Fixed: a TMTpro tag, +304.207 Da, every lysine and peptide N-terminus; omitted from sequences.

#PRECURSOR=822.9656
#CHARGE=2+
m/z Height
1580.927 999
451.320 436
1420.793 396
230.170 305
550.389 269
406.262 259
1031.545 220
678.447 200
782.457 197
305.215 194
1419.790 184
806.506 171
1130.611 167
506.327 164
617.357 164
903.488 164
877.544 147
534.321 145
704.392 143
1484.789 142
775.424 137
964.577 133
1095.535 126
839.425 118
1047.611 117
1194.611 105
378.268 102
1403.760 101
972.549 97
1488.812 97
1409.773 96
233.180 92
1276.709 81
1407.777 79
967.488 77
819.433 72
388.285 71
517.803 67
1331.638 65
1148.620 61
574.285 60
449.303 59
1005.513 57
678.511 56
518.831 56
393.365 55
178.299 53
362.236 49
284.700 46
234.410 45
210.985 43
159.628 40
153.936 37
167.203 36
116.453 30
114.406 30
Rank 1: TQM[Oxidation]SAQQVK (99%)
PTMs: oxidation on M3; Formula: C57[13C]14H123N15[15N]4O22S; Error: +0.3 ppm; Share of listed intensity explained: 49%; Backbone bonds with an ion: 8 of 8; Protein: Zinc fingers and homeoboxes protein 3 (Zhx3, Q8C0Q2); Position in protein: 867-875; Protein's organism: Mus musculus; Neutral mass: 1643.917 Da
Annotated peaks: 305.215 intact tag | 378.268 a1 | 406.262 b1 | 451.320 y1 | 506.327 a2 | 534.321 b2 | 550.389 y2 | 617.357 b3-CH4SO | 678.447 y3 | 704.392 b4-CH4SO | 775.424 b5-CH4SO | 806.506 y4 | 839.425 b5 | 877.544 y5 | 903.488 b6-CH4SO | 964.577 y6 | 967.488 b6 | 1031.545 b7-CH4SO | 1047.611 y7-CH4SO | 1095.535 b7 | 1130.611 b8-CH4SO | 1194.611 b8

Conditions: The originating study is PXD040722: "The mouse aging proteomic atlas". Sample from Mus musculus. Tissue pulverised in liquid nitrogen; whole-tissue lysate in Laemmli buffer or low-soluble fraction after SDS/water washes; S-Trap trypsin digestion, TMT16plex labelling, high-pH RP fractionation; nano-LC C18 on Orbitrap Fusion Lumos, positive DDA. Conditions of this sample: strain: C57BL/6J; genotype: wild type; mixed in run: ages 6, 15, 24 and 30 months. The enzyme used for digestion was trypsin. Spectra were acquired on Orbitrap Fusion Lumos.